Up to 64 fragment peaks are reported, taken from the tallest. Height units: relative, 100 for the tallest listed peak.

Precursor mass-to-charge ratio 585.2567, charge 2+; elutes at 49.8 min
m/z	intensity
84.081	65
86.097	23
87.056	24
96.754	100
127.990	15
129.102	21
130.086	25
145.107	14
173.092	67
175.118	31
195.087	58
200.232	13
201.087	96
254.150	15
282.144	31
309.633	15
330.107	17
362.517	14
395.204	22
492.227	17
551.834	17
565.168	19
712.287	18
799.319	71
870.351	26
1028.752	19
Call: EAVASSDDYGR [0.99]
Modified residues: none; Theoretical neutral mass: 1168.4996 Da; Share of listed intensity explained: 42%; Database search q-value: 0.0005; Protein match: SH3 domain-containing protein (TRIADDRAFT_59818, B3S6I6); Residues: 172-182; Neutral mass: 1168.499 Da
Matched peaks: 173.092 a2 | 175.118 y1 | 201.087 b2 | 282.144 b3-H2O | 395.204 y3 | 712.287 y6 | 799.319 y7 | 870.351 y8

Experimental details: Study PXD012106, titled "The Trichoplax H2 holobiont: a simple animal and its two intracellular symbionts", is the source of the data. Sample species: Trichoplax sp. H2. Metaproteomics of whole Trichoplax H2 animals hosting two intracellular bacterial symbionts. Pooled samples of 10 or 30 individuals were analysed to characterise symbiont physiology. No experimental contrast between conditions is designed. Recorded for this sample: material: whole animals. Proteolytic enzyme: trypsin. The measurements used Q Exactive as the mass spectrometer and HCD for fragmentation.